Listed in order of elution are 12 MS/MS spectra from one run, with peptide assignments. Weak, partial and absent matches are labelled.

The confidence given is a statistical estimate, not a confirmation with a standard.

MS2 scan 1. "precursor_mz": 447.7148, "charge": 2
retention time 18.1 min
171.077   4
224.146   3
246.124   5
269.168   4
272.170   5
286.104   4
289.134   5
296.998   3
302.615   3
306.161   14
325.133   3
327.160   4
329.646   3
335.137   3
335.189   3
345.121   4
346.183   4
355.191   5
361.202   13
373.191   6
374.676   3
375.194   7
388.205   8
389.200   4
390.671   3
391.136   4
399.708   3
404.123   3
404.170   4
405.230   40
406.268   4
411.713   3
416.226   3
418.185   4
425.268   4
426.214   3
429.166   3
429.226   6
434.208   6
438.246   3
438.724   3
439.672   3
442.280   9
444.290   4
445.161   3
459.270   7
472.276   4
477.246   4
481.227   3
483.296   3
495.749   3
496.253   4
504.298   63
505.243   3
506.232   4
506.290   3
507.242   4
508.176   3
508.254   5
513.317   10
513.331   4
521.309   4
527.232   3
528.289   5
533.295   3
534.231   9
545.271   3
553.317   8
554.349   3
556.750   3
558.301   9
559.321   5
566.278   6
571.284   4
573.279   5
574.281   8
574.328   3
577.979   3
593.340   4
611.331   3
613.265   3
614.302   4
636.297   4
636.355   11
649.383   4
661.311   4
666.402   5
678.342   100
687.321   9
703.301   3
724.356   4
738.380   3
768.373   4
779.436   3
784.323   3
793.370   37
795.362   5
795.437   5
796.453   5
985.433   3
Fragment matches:
289.13: y2-NH3
306.16: y2
373.19: int(C[+71.0371]VV)
388.21: y3-NH3
391.14: b3
405.23: y3
504.30: y4
661.31: y5-NH3
678.34: y5
793.37: y6
Match: TDC[+71.0371]VVMR, 0.98
Calculated monoisotopic mass: 893.4099 Da
Precursor error: +5.7 ppm

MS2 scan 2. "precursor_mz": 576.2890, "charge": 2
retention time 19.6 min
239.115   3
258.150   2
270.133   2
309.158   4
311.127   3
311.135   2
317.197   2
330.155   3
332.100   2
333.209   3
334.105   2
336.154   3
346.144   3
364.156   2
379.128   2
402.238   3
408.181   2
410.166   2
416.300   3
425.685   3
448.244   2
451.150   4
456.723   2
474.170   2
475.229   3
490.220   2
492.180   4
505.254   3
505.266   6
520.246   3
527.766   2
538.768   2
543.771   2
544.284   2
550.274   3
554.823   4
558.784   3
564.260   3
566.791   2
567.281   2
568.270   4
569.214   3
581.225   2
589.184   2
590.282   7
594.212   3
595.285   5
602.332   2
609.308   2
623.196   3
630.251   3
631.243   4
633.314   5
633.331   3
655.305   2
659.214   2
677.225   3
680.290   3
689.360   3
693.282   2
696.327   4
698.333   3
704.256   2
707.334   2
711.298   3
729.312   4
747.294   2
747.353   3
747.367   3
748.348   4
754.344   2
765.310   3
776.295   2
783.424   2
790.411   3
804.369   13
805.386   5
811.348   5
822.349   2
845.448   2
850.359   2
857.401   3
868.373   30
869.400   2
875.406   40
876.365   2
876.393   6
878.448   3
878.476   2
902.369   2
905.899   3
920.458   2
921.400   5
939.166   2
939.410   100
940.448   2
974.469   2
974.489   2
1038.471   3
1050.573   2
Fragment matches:
333.21: y3
425.69: y8-H2O++
448.24: y4
451.15: int(TM[+15.9949]DS)
544.28: p-CH4SO++
567.28: p-H2O++
595.29: y5
696.33: y6
747.35: y7-CH4SO
804.37: y8-CH4SO
811.35: y7
850.36: y8-H2O
868.37: y8
875.41: y9-CH4SO
921.40: y9-H2O
939.41: y9
1038.47: y10
Match: LVAGDTM[+15.9949]DSVK, 0.99
Calculated monoisotopic mass: 1150.5540 Da
Precursor error: +8.2 ppm
From protein: AP-2 complex subunit alpha-2 (AP2A2, O94973)

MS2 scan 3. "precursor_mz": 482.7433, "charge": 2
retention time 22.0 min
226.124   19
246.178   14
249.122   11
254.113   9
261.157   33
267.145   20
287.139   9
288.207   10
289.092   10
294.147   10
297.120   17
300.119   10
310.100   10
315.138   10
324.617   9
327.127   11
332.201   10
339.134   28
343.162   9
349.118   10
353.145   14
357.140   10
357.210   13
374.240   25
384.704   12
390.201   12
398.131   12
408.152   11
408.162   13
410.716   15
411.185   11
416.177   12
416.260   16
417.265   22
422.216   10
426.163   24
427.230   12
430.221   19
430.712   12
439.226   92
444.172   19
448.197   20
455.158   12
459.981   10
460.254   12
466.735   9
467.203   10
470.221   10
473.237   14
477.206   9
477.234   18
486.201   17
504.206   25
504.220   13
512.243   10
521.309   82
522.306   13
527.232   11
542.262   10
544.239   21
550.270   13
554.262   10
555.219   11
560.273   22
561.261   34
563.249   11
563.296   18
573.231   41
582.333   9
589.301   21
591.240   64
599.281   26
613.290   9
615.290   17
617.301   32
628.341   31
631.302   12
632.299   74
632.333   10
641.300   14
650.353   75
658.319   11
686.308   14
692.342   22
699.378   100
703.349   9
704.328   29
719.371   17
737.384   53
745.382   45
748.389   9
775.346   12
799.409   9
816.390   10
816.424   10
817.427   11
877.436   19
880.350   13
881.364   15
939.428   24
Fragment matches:
261.16: y2
297.12: b4-H2O
300.12: int(T[-18.0106]SE)
357.14: int(GT[-18.0106]SE)
357.21: y3-NH3
374.24: y3
390.20: int(EFL)
410.72: y7++
416.18: a5
426.16: b5-H2O
430.22: y8-H2O++
430.71: y8-NH3++
439.23: y8++
444.17: b5
477.23: int(SEFL)
521.31: y4
563.25: a6
573.23: b6-H2O
591.24: b6
632.33: y5-H2O
650.35: y5
686.31: b7-H2O
704.33: b7
719.37: y6-H2O
737.38: y6
877.44: y8
Match: SGT[-18.0106]SEFLNK, 0.80

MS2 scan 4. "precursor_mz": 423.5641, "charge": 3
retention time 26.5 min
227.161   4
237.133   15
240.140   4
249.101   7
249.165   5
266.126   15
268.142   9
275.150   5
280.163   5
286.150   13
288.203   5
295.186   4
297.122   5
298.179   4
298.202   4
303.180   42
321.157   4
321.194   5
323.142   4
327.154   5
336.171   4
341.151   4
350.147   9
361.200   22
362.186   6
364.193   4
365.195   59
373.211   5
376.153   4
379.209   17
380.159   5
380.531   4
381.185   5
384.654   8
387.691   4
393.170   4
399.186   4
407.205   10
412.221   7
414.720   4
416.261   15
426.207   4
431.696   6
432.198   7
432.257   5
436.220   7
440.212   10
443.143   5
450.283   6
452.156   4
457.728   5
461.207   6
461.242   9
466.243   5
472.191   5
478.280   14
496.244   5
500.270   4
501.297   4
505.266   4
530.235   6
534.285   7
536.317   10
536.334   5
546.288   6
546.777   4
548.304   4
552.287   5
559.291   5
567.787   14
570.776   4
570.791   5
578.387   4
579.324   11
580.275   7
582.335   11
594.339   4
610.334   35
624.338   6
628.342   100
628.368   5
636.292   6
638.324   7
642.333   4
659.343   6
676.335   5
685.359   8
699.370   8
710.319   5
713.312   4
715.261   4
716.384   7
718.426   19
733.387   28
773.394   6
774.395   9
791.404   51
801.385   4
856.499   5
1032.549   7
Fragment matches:
237.13: b2
286.15: y2-NH3
303.18: y2
365.20: b3
376.15: int(YET[-18.0106])
379.21: int(HQL)
387.69: y6-NH3++
416.26: y3
450.28: a4
461.24: b4-NH3
478.28: b4
610.33: y5-H2O
628.34: y5
773.39: y6-H2O
791.40: y6
1032.55: y8
Match: VHQLYET[-18.0106]IQR, 0.60 / VHQLYE[-18.0106]TIQR, 0.30
From protein: Dynactin subunit 2 (DCTN2, Q13561)

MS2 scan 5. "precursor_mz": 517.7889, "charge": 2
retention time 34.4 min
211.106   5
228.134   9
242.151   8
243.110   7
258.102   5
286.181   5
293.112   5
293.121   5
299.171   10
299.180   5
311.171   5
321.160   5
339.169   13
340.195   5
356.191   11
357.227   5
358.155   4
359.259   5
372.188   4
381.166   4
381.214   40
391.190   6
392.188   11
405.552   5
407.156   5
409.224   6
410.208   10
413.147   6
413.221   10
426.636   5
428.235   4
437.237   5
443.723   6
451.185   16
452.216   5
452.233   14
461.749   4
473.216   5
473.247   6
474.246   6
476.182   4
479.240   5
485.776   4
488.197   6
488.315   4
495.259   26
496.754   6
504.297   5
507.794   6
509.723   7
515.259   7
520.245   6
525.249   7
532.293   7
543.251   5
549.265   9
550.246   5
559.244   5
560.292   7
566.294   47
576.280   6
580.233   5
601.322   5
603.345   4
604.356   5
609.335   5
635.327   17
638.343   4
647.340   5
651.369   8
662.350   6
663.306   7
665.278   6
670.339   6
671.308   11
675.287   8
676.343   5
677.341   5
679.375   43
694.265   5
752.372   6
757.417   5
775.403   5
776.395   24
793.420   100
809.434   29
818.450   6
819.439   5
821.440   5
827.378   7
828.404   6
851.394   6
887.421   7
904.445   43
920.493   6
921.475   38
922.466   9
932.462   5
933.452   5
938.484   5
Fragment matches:
228.13: int(NL)
242.15: b2
243.11: int(QN)
299.17: int(NLA)
339.17: b3-NH3
340.20: y6++
356.19: b3
381.21: y3
452.23: y8-H2O++
495.26: y4
549.27: y5-NH3
566.29: y5
662.35: y6-NH3
679.38: y6
775.40: y7-H2O
776.40: y7-NH3
793.42: y7
904.45: y8-NH3
921.48: y8
Match: IQNLANFSK, 0.99
Calculated monoisotopic mass: 1033.5556 Da
Precursor error: +7.3 ppm
From protein: Ras/Rap GTPase-activating protein SynGAP (SYNGAP1, Q96PV0)

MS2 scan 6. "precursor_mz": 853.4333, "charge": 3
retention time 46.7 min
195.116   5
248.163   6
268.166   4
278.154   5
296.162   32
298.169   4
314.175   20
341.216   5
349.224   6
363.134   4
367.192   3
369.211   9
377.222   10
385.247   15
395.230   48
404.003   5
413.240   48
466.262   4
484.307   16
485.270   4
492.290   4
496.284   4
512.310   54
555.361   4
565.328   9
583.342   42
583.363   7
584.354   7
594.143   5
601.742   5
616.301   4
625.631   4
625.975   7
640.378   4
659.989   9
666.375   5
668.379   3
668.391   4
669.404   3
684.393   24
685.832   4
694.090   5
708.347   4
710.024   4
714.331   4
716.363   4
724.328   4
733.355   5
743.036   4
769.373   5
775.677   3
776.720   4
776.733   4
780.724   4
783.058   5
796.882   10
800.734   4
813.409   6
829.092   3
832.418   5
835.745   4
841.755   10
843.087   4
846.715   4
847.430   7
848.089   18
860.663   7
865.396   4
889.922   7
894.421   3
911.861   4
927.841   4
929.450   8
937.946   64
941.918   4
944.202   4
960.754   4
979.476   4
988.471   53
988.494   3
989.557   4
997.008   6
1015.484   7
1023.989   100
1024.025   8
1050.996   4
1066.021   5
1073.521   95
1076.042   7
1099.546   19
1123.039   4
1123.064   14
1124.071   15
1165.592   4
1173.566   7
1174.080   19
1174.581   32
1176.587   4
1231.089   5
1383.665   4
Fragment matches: nothing assigned
Match: no confident match

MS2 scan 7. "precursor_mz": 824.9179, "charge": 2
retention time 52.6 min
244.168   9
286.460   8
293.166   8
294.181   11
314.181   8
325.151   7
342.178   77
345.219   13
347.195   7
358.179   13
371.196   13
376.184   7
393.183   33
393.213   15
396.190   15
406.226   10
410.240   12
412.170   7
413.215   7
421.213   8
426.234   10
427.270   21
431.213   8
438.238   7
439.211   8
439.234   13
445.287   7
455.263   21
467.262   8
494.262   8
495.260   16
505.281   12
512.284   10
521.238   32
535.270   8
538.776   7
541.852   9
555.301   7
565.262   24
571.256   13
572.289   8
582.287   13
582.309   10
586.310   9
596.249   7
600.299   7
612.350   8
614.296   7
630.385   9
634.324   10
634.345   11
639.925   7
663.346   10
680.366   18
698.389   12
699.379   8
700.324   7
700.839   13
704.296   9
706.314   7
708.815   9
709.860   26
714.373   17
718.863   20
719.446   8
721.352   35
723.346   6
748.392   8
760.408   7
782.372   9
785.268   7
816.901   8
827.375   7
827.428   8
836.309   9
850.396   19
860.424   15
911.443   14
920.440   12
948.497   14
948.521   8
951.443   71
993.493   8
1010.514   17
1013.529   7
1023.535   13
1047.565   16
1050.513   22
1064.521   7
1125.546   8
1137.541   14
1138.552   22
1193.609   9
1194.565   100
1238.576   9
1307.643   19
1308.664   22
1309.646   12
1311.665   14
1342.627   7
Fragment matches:
314.18: a3
325.15: b3-NH3
342.18: b3
413.22: int(NQIG)
431.21: int(TESI)
438.24: b4-NH3
455.26: b4
495.26: b5-NH3
512.28: b5
521.24: y4
582.29: b6-NH3
634.32: y5
680.37: b7-H2O
698.39: b7
721.35: y6
850.40: y7
911.44: b9-NH3
951.44: y8
1050.51: y9
1137.54: y10
1194.57: y11
1307.64: y12
Match: VNQIGSVTESIQ[+0.9840]AC[+71.0371]K, 0.45 / VNQIGSVTESLQ[+0.9840]AC[+71.0371]K, 0.45

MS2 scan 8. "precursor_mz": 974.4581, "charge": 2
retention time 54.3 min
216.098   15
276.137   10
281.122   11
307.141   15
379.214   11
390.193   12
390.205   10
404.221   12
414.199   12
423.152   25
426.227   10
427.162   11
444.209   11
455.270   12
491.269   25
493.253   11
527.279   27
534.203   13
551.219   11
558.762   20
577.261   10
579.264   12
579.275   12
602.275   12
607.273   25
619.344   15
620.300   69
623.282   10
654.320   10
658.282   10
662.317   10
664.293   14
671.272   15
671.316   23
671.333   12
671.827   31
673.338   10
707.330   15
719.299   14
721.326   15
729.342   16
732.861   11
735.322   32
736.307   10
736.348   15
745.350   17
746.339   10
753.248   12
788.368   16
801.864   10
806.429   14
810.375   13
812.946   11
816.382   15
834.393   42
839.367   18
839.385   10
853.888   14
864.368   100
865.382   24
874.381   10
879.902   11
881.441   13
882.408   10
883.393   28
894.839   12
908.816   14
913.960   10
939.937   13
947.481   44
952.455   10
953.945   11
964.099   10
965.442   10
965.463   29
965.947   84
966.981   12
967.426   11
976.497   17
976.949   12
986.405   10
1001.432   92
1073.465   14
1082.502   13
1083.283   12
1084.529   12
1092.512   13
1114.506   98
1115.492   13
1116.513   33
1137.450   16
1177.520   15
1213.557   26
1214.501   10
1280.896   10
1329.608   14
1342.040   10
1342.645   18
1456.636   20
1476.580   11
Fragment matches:
390.21: y3
423.15: int(SGYD)
579.28: a6
607.27: b6
620.30: y5
662.32: y11-H2O++
671.32: y11++
707.33: a7
729.34: b13++
735.32: b7
801.86: y13-NH3++
810.38: y13++
816.38: b8-H2O
834.39: b8
864.37: y7
882.41: y15++
947.48: b9
965.44: p-H2O++
965.95: p-NH3++
1001.43: y8
1084.53: b10
1114.51: y9
1213.56: y10
Match: ALSGYDQVLHEDETTNR, 0.99
Calculated monoisotopic mass: 1946.8970 Da
Precursor error: +2.4 ppm
From protein: Guanine nucleotide-binding protein G(o) subunit alpha (GNAO1, P09471)

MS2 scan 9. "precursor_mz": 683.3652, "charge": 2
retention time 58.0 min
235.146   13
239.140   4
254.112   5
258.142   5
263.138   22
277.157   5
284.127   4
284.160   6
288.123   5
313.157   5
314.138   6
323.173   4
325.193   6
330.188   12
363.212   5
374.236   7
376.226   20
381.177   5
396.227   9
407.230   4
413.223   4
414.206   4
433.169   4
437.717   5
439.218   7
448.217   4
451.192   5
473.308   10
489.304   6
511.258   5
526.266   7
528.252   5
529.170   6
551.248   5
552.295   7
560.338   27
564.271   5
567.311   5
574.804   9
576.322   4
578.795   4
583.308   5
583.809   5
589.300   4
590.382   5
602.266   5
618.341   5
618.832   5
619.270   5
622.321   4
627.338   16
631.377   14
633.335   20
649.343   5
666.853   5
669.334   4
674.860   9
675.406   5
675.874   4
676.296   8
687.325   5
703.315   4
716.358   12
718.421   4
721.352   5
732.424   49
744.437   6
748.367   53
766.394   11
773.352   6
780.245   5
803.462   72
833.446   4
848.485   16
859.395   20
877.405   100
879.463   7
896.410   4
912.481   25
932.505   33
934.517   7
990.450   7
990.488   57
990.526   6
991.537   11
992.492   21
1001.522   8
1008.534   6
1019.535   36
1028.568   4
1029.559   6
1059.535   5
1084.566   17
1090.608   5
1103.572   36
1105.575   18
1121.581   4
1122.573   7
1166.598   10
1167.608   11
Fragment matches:
235.15: a2
263.14: b2
376.23: b3
489.30: b4
552.30: y10++
576.32: y5
618.34: b5
633.34: y6
716.36: b6-NH3
748.37: y7
859.40: y8-H2O
877.41: y8
990.49: y9
1103.57: y10
Match: VYLLEN[+0.9840]GAC[+71.0371]IAK, 0.90 / VYLLEN[+0.9840]GAC[+71.0371]LAK, 0.10
Calculated monoisotopic mass: 1364.7010 Da
Precursor error: +10.9 ppm

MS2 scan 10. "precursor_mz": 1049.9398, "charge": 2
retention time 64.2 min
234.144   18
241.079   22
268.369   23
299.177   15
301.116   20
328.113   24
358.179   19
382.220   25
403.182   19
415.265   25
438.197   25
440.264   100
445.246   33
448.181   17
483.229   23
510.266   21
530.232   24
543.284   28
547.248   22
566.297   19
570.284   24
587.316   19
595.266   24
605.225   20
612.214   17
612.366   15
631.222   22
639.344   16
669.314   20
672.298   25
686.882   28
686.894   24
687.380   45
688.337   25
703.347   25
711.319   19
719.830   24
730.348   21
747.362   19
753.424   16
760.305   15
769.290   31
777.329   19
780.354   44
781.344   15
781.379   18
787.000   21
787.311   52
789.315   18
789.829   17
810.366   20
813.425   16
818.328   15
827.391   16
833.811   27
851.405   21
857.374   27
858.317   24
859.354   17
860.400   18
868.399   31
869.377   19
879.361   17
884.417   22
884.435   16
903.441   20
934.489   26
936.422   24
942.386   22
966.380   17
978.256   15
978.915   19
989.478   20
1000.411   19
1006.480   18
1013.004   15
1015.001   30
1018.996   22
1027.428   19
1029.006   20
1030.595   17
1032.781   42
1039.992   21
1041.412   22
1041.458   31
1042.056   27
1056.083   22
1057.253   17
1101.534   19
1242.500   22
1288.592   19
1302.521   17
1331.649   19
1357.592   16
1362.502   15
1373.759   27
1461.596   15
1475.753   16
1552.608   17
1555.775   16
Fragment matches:
234.14: y2
301.12: b3
448.18: b4
530.23: b5-NH3
547.25: b5
780.35: y7
857.37: b7
1041.41: p-NH3++
1242.50: y10
1552.61: y12
Match: GDQFVFYEDW[+31.9898]GENM[+15.9949]VSK, 0.35

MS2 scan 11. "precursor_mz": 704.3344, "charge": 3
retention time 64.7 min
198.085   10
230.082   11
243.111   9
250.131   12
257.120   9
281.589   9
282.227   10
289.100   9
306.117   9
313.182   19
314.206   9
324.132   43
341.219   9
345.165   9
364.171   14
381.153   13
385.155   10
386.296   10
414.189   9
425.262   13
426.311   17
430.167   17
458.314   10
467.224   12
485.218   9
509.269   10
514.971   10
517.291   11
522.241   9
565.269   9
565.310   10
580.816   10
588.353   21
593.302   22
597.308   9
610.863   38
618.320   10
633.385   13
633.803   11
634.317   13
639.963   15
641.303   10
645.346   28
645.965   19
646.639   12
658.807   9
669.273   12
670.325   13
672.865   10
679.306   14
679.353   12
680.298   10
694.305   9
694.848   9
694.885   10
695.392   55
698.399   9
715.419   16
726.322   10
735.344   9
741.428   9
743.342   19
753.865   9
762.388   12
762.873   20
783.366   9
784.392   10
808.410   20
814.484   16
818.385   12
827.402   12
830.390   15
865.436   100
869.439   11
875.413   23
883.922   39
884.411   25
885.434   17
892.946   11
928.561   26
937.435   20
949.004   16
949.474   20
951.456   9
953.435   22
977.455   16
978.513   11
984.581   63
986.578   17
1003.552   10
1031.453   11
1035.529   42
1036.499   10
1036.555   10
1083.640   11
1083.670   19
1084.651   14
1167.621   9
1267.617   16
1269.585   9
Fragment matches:
425.26: y3
633.80: y11++
645.35: y5
753.87: y14-NH3++
762.39: y14++
808.41: y6
818.39: y15-NH3++
865.44: y7
875.41: y17-NH3++
883.92: y17++
978.51: y8
1035.53: y9
Match: SAWGGEGSLGC[+71.0371]GIGYGYLHR, 0.90
Calculated monoisotopic mass: 2109.9691 Da
Precursor error: +5.8 ppm
From protein: Golgi reassembly-stacking protein 2 (GORASP2, Q9H8Y8)

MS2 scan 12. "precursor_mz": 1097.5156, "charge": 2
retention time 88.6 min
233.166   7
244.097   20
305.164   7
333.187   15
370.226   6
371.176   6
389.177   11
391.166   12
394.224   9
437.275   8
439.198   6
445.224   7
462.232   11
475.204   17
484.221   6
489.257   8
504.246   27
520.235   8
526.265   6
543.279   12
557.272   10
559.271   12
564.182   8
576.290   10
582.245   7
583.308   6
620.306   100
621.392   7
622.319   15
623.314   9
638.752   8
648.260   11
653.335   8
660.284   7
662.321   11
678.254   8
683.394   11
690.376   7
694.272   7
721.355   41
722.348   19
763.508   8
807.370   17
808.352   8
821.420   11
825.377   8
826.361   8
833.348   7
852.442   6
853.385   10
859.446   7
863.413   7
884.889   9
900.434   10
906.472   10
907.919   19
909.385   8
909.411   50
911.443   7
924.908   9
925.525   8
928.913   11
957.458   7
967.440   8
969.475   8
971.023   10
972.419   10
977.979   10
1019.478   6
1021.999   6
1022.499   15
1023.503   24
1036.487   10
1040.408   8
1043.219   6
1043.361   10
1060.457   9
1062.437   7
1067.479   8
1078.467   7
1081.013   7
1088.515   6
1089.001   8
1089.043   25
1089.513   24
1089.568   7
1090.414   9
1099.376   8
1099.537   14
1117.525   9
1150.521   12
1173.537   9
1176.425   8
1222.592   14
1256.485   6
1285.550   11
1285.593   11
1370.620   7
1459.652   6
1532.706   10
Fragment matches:
233.17: a2
504.25: b4
557.27: b5-H2O
620.31: y6
662.32: b6
721.36: y7
807.37: b7-H2O
808.35: b7-NH3
825.38: b7
909.41: y9
967.44: y18++
972.42: b8
1022.50: y10
1088.52: p-H2O++
1089.00: p-NH3++
1222.59: y12
1285.59: b11
1532.71: y14
Match: FINEASYM[+15.9949]SILGMTPGFGDK, 0.90
Calculated monoisotopic mass: 2193.0122 Da
Precursor error: +2.0 ppm
From protein: Glutamate dehydrogenase 1, mitochondrial (GLUD1, P00367)

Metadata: Sample origin: Homo sapiens. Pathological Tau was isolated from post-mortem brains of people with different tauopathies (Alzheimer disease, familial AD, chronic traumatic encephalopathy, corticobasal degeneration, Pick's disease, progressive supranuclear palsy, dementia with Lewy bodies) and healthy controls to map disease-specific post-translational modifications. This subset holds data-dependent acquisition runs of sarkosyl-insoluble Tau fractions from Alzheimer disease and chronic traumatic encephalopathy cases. Recorded for this sample: material: cerebral cortex; clinical group: chronic traumatic encephalopathy; extract: sarkosyl-insoluble fraction. Peptides were generated by digestion with trypsin. Source instrument: timsTOF Pro.